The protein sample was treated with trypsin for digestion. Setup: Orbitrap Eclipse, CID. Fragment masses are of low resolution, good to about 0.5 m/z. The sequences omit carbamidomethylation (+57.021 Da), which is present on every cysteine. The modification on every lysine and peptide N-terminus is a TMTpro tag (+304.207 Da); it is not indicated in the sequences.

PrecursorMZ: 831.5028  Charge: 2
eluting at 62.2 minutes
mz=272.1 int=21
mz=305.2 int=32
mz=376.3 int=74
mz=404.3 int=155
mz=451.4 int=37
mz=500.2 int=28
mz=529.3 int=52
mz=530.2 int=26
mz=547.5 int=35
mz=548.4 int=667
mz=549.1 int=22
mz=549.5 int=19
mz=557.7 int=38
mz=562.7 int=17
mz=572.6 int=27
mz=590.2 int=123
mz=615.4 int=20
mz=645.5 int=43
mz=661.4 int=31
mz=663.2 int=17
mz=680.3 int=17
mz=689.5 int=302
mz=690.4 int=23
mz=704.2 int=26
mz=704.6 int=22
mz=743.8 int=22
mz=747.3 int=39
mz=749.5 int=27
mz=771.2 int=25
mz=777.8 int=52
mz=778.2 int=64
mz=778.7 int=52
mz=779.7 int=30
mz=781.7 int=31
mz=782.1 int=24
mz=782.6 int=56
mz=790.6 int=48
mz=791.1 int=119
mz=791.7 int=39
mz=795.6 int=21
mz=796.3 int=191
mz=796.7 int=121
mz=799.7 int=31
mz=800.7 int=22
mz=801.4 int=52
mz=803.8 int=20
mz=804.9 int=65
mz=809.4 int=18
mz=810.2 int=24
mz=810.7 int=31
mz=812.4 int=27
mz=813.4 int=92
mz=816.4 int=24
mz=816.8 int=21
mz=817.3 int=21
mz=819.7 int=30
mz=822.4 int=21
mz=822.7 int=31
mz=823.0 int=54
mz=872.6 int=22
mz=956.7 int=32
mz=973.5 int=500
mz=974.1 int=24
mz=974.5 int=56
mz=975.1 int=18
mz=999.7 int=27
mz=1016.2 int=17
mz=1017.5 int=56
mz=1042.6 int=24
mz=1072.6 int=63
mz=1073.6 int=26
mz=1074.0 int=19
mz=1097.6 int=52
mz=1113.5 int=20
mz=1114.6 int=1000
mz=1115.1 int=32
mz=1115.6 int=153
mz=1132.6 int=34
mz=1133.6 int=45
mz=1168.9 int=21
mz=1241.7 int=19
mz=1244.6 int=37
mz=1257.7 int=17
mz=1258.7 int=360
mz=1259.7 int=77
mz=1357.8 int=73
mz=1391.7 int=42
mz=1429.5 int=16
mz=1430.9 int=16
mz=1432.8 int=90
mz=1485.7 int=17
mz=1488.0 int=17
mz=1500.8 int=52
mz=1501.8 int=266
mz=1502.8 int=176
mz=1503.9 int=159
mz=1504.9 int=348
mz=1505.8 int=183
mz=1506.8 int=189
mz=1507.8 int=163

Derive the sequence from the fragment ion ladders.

The neutral mass calculated from the precursor m/z 831.5028 and charge 2+ is 1660.991 Da.

y ladder (C-terminus first), start = water + proton (19.018):
y1 451.4: +432.4 = K(+304.21)
y2 548.4: +97.0 = P
y ion 973.5: +425.1 = residues not identified by this step
y ion 1072.6: +99.1 = V
y ion 1258.7: +186.1 = W
Last y ion to MH+: 403.3 = V with the terminal +304.21

In the b series, reading runs from the N-terminus and begins at a proton (1.007):
b1 404.3: +403.3 = V with the terminal +304.21
b2 590.2: +185.9 = W
b3 689.5: +99.3 = V
b ion 999.7: +310.2 = possibly F + Y, or M(+15.99) + Y
b ion 1114.6: +114.9 = D
The whole peptide (MH+ - H2O) lies 529.4 above the last b ion, matching possibly K(+304.21) + P

What the steps support is VWV[310.2 Da]DPK; they leave the rest open.

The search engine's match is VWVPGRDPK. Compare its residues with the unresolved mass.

The gap of 310.2 is PGR, calculated 310.175.
The peptide's calculated mass is 1660.991 Da.

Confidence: 99%
Fragment ions:
451.4 → y1+
548.4 → y2+
973.5 → y6+
1072.6 → y7+
1258.7 → y8+
404.3 → b1+
590.2 → b2+
689.5 → b3+
999.7 → b6+
1114.6 → b7+
645.5 → y3-H2O+
801.4 → y4-H2O+
1097.6 → b7-NH3+
376.3 → a1+
661.4 → a3+
690.4 → b3+ M+1
1073.6 → y7+ M+1
1259.7 → y8+ M+1